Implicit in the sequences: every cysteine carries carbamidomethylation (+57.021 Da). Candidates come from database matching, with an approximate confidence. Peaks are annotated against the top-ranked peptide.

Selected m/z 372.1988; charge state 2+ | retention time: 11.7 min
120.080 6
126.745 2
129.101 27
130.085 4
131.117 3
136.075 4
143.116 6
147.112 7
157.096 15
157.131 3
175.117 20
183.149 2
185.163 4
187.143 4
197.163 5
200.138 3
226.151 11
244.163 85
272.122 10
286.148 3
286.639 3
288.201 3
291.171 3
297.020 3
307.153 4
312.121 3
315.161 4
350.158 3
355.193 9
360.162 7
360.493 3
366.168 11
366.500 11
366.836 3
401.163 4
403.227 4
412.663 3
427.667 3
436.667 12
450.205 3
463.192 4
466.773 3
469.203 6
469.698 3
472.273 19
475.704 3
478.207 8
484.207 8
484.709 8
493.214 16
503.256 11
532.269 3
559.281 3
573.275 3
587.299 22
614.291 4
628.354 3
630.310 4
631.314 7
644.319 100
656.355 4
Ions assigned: y1 at 147.112, y2 at 244.163, y4 at 472.273, y5 at 587.299, y6 at 644.319, b2 at 157.096, b3 at 272.122, y1-NH3 at 130.085, y2-H2O at 226.151, y3-H2O at 355.193, a2 at 129.101, internal-GDVE at 401.163
Best match: VGDVEPK (confident, 98%)
Modified residues: none
Calculated mass: 742.3861 Da

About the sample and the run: Proteins were proteolysed with trypsin. MS/MS on Orbitrap Exploris 480, fragmentation by HCD.